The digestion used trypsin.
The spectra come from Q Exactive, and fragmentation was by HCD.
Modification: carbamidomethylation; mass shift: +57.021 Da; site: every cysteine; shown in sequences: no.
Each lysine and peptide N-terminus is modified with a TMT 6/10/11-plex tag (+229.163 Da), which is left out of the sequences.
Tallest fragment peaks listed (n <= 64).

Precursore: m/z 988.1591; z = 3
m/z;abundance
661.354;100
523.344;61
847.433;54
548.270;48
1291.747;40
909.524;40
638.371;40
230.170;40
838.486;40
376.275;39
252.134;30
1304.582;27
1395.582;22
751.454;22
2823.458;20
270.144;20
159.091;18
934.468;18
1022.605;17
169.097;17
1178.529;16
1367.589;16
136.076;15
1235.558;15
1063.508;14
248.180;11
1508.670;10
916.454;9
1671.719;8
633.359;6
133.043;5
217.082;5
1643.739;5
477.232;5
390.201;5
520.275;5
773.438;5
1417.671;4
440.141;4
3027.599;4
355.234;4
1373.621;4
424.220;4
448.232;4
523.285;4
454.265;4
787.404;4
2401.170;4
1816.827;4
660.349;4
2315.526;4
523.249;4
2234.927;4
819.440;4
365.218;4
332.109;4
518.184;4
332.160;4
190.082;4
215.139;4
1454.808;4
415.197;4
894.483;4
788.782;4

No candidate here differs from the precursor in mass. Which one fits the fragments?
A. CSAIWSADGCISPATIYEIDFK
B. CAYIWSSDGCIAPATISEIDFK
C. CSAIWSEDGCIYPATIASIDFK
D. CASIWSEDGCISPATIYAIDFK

Answer: C
b and y ion matches: 10 for A, 5 for B, 21 for C and 15 for D.

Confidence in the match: confident
Peak identities:
- 133.04: imm(C(cam))
- 136.08: imm(Y)
- 159.09: imm(W)
- 169.10: internal PA
- 215.14: internal TI
- 217.08: internal SE
- 230.17: cleaved tag
- 252.13: internal PAT-18
- 270.14: internal PAT
- 332.11: internal SED
- 332.16: internal YPA
- 376.28: y1
- 390.20: b1
- 454.27: internal PATIA
- 477.23: b2
- 518.18: internal WSED
- 520.28: a3
- 523.34: y2
- 548.27: b3
- 633.36: a4
- 638.37: y3
- 661.35: b4
- 751.45: y4
- 819.44: a5
- 838.49: y5
- 847.43: b5
- 909.52: y6
- 916.45: b6-18
- 934.47: b6
- 1022.61: y7
- 1063.51: b7
- 1178.53: b8
- 1235.56: b9
- 1291.75: y10
- 1367.59: a10
- 1395.58: b10
- 1454.81: y11
- 1508.67: b11
- 1643.74: a12
- 1671.72: b12